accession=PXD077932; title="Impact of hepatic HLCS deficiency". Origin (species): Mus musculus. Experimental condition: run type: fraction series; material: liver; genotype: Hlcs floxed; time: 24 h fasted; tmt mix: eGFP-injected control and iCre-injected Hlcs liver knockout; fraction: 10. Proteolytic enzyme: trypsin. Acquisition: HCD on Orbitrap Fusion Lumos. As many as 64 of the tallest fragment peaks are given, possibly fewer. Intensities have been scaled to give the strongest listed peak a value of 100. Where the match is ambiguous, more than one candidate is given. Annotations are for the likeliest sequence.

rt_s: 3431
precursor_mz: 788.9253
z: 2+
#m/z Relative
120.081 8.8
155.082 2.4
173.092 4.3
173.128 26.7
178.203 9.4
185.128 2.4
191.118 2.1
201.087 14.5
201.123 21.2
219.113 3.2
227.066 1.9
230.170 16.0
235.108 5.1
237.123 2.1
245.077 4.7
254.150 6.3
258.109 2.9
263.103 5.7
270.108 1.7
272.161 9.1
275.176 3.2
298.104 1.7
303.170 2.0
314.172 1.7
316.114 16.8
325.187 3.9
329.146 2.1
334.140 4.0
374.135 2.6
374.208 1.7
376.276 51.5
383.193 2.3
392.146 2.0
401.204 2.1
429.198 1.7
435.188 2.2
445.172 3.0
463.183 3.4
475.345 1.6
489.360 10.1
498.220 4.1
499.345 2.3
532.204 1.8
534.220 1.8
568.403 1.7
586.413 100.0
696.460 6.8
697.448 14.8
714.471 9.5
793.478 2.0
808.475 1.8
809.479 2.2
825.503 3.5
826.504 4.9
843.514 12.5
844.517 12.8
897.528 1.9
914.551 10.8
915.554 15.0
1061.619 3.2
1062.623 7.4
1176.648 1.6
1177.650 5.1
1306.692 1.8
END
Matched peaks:
- y1, 376.276
- y2, 489.360
- y3, 586.413
- y4, 714.471
- y5, 843.514
- y6, 914.551
- y7, 1061.619
- y8, 1176.648
- b2, 201.123
- b3, 272.161
- b4, 401.204
- y3-H2O, 568.403
- y4-H2O, 696.460
- y4-NH3, 697.448
- y5-H2O, 825.503
- y6-NH3, 897.528
- b3-H2O, 254.150
- b4-H2O, 383.193
- b5-H2O, 498.220
- a2, 173.128
- int AE-CO, 173.092
- int LA, 185.128
- int FA-CO, 191.118
- int AE, 201.087
- int FA, 219.113
- int ED-H2O, 227.066
- int DF-CO, 235.108
- int ED, 245.077
- int EQ, 258.109
- int DF, 263.103
- int AED-H2O, 298.104
- int LAE, 314.172
- int AED, 316.114
- int AEQ, 329.146
- int DFA, 334.140
- int EDF-H2O, 374.135
- int EDF, 392.146
- int LAED, 429.198
- int AEDF, 463.183
- imm F, 120.081
- whole tag, 230.170
- y5+i, 844.517
Top candidate: SLAEDFAEQPIK(tmt) - very strong
Modifications: a TMT 6/10/11-plex tag on K12
Calculated monoisotopic mass: 1575.8347 Da
Precursor error: +0.8 ppm
Measured neutral mass: 1575.836 Da
Order taken from the database: S1-L2